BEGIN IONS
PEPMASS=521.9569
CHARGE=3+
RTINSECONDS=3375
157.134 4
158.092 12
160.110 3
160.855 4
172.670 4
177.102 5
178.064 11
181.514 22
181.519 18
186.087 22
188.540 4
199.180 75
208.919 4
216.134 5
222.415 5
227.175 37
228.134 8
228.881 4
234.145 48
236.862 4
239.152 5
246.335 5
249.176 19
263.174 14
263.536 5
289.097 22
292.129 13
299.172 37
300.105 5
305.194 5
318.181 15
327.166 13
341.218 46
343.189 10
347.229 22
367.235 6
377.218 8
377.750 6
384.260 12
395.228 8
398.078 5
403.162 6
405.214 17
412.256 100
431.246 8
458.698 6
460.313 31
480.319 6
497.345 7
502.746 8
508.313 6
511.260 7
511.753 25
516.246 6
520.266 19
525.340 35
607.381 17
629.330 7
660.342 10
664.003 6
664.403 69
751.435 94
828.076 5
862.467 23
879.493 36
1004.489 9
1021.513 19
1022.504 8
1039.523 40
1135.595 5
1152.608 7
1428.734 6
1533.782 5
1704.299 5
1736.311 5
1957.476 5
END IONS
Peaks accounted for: 234.145 [y2 +SK], 347.229 [y3 +I], 460.313 [y4 +L], 607.381 [y5 +F], 664.403 [y6 +G], 751.435 [y7 +S], 879.493 [y8 +Q], 1039.523 [y9 +C(cam)], 520.266 [y9++], 1152.608 [y10 +I], 227.175 [b2 +II], 341.218 [b3 +N], 412.256 [b4 +A], 525.340 [b5 +I], 216.134 [y2-H2O], 862.467 [y8-NH3], 431.246 [y8-H2O++], 1021.513 [y9-H2O], 1022.504 [y9-NH3], 511.260 [y9-H2O++], 511.753 [y9-NH3++], 660.342 [y12-H2O++], 395.228 [b4-NH3], 508.313 [b5-NH3], 199.180 [a2], 384.260 [a4], 497.345 [a5], 158.092 [int NA-CO], 186.087 [int NA], 228.134 [int IN], 289.097 [int C(cam)Q], 292.129 [int SGF], 299.172 [int INA], 318.181 [int GFL], 405.214 [int SGFL]
Rank 1: IINAIC(cam)QSGFLISK
Confidence in the match: confident, 99%
Precursor error: -0.1 ppm
Matched intensity: 77%
Backbone bonds with an ion: 11 of 13
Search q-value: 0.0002
Precursor neutral mass: 1562.849 Da

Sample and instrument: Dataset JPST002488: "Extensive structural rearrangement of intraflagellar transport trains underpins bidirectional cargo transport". The sample originates from Chlamydomonas reinhardtii. The sample: strain: CC-4422 (dhc1b-3, mt+); genotype: dhc1b-3 temperature-sensitive dynein-2 heavy chain mutant; material: cilia; treatment: 34 °C for 10 hours, in situ DSSO cross-linking; medium: Tris-acetate-phosphate (TAP); extract: DSSO cross-linked peptides, size exclusion chromatography fraction; fraction: SEC C4. Proteolytic enzyme: trypsin. The mass spectrometer used for acquisition was Orbitrap Eclipse.